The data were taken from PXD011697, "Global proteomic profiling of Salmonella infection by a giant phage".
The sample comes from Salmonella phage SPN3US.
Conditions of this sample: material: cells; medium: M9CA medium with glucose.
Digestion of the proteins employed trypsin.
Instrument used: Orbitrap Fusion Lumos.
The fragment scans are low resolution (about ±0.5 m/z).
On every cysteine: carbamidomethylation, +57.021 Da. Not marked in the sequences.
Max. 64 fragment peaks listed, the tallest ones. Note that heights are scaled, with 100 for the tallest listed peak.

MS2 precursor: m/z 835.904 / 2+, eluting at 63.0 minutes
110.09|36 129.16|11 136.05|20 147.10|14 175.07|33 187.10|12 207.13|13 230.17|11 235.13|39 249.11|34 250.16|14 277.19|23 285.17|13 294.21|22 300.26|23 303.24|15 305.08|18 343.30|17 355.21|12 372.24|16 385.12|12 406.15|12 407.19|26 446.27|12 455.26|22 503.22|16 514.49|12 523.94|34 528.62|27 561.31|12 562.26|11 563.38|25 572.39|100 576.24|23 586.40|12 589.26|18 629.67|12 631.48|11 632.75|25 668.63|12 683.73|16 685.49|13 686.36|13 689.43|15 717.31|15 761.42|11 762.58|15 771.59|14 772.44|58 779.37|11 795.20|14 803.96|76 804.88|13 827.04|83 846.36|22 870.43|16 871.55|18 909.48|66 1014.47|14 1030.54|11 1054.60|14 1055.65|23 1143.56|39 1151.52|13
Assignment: (+26)-YDFHQEPAHILM(ox)K [moderate, 75%]
Measured neutral mass: 1669.793 Da
Ion assignments:
147.10	y1
294.21	y2
407.19	y3
305.08	b2
589.26	b4
717.31	b5
846.36	b6
1014.47	b8
1151.52	b9
129.16	y1-H2O
503.22	y4-NH3
561.31	a4
277.19	a2 or y2-NH3
689.43	a5 or b11^2+
827.04	prec-H2O^2+
110.09	immonium H
136.05	immonium Y